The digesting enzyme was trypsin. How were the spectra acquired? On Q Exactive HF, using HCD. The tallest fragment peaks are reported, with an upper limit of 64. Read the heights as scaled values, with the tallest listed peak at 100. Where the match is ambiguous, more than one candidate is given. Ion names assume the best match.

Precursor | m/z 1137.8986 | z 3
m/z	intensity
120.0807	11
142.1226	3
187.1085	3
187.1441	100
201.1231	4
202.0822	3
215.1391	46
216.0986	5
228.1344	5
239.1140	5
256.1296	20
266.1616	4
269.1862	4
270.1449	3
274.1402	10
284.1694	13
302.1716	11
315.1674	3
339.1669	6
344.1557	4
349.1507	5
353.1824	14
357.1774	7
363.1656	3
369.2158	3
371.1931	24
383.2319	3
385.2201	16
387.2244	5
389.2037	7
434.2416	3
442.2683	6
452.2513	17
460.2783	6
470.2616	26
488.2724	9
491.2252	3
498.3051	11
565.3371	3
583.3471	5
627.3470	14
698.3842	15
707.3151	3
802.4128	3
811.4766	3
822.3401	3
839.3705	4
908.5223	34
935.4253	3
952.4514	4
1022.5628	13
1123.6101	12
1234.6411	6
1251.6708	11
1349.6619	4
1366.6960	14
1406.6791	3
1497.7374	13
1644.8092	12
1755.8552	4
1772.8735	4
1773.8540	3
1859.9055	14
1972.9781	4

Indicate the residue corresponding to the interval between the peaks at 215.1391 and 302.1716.
gap=87.0325; residue=serine (S); residue mass=87.0320

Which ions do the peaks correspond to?
y_2 +HK (284.1694) | y_3 +T (385.2201) | y_4 +I (498.3051) | y_5 +E (627.3470) | y_6 +A (698.3842) | y_8 +PL (908.5223) | y_9 +N (1022.5628) | y_10 +T (1123.6101) | y_11 +Q (1251.6708) | y_12 +D (1366.6960) | y_13 +M (1497.7374) | y_14 +F (1644.8092) | y_15 +Q (1772.8735) | y_16 +S (1859.9055) | y_17 +L (1972.9781) | b_2 +TI (215.1391) | b_3 +S (302.1716) | b_4 +S (389.2037) | b_5 +V (488.2724) | y_2-H2O (266.1616) | y_11-NH3 (1234.6411) | y_12-NH3 (1349.6619) | y_15-NH3 (1755.8552) | b_4-H2O (371.1931) | b_5-H2O (470.2616) | b_6-H2O (583.3471) | a_2 (187.1441) | a_5 (460.2783) | internal-SV (187.1085) | internal-IS (201.1231) | internal-NS (202.0822) | internal-TN (216.0986) | internal-IN (228.1344) | internal-TH (239.1140) | internal-SSV-H2O (256.1296) | internal-SSV (274.1402) | internal-INS (315.1674) | internal-QTN (344.1557) | internal-NSF (349.1507) | internal-SQF (363.1656) | internal-ISSV (387.2244) | immonium F (120.0807)

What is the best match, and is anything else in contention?
TISSVINSFFGTNALSQFMDQTNPLAEITHK [very strong, 99%]

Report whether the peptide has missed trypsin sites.
Missed sites: 0.

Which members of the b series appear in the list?
b2, b3, b4 and b5.

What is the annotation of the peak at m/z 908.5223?
The signal at m/z 908.5223 is annotated y_8: the last 8 residues (PLAEITHK), charge 1+.